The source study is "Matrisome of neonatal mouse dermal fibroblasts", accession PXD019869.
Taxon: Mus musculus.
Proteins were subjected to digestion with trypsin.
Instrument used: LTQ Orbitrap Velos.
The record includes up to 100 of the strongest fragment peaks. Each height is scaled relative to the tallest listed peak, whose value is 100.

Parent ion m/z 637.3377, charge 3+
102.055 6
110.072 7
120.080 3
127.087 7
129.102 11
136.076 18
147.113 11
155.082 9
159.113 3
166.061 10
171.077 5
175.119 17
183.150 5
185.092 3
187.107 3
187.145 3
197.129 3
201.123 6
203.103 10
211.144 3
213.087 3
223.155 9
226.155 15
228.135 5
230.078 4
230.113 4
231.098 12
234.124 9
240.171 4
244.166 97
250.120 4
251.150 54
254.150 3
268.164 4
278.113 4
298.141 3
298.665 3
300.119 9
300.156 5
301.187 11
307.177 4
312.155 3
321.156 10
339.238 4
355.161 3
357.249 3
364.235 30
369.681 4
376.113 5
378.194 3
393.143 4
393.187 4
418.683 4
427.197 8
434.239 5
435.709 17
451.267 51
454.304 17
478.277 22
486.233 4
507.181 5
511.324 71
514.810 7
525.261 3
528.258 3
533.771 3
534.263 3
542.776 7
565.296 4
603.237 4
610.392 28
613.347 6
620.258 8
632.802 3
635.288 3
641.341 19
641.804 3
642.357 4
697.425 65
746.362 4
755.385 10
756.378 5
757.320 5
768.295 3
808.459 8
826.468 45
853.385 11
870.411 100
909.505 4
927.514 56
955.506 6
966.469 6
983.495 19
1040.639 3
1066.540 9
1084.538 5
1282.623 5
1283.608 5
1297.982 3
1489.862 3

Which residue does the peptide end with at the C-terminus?
K (lysine).

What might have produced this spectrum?
LHINYNN(+0.98)LTESVGPLPK (0.90) or LHINYN(+0.98)NLTESVGPLPK (0.05)

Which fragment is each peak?
* 102.055 = E immonium
* 110.072 = H immonium
* 127.087 = int GP-CO
* 129.102 = y1-H2O
* 136.076 = Y immonium
* 147.113 = y1
* 155.082 = int GP
* 159.113 = int SV-CO
* 183.150 = int PL-CO
* 187.107 = int SV
* 203.103 = int TE-CO
* 211.144 = int PL
* 213.087 = int TE-H2O
* 223.155 = a2
* 226.155 = y2-H2O
* 228.135 = int IN
* 230.078 = int NN(+0.98)
* 231.098 = int TE
* 244.166 = y2
* 250.120 = int NY-CO
* 251.150 = b2
* 254.150 = int VGP
* 268.164 = int GPL
* 278.113 = int NY
* 339.238 = y3-H2O
* 357.249 = y3
* 364.235 = b3
* 369.681 = b6-NH3++
* 378.194 = b6++
* 393.143 = int YNN(+0.98)
* 427.197 = b7-NH3++
* 435.709 = b7++
* 454.304 = y4
* 478.277 = b4
* 507.181 = int NYNN(+0.98)
* 511.324 = y5
* 528.258 = int HINY
* 533.771 = b9-H2O++
* 534.263 = b9-NH3++
* 542.776 = b9++
* 610.392 = y6
* 613.347 = a5
* 641.341 = b5
* 641.804 = b11-H2O++
* 697.425 = y7
* 755.385 = b6
* 808.459 = y8-H2O
* 826.468 = y8
* 853.385 = b7-NH3
* 870.411 = b7
* 909.505 = y9-H2O
* 927.514 = y9
* 955.506 = parent++
* 966.469 = b8-NH3
* 983.495 = b8
* 1066.540 = b9-H2O
* 1084.538 = b9